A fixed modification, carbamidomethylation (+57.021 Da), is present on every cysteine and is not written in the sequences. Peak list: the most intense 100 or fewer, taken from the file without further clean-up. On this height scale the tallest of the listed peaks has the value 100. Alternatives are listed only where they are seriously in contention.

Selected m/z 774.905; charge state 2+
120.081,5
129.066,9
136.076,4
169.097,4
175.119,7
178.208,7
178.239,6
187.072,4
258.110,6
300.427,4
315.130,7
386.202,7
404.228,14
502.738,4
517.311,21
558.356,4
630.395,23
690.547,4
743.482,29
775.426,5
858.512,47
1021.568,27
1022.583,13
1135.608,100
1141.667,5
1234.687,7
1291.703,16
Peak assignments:
mz,ion
175.119,y1
404.228,y3
517.311,y4
630.395,y5
743.482,y6
858.512,y7
1021.568,y8
1135.608,y9
1234.687,y10
1291.703,y11
129.066,b2
258.110,b3
315.130,b4
187.072,internal EG
136.076,imm Y
ID: GAEGVNYDILLQTR (0.99)
Elemental formula: C67H109N19O23
Cleavages seen: 11 of 13
From protein: Uncharacterized protein LOC113501670 (LOC113501670, A0A7E5WD58)
Position in protein: 34-47
Protein's organism: Trichoplusia ni
Observed mass: 1547.795 Da

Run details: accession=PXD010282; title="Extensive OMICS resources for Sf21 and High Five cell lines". Species listed for the study: Spodoptera frugiperda and Trichoplusia ni. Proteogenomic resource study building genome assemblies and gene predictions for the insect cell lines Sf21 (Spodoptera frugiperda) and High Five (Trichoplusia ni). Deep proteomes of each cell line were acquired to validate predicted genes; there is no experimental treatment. Conditions of this sample: strain: High Five; material: cells; extract: tryptic peptides, high pH reversed-phase prefractionated; method: MaxQuant Andromeda peak list, HCD FTMS. Digested with trypsin. Fragment m/z values are singly charged equivalents where a charge could be assigned, and as recorded otherwise.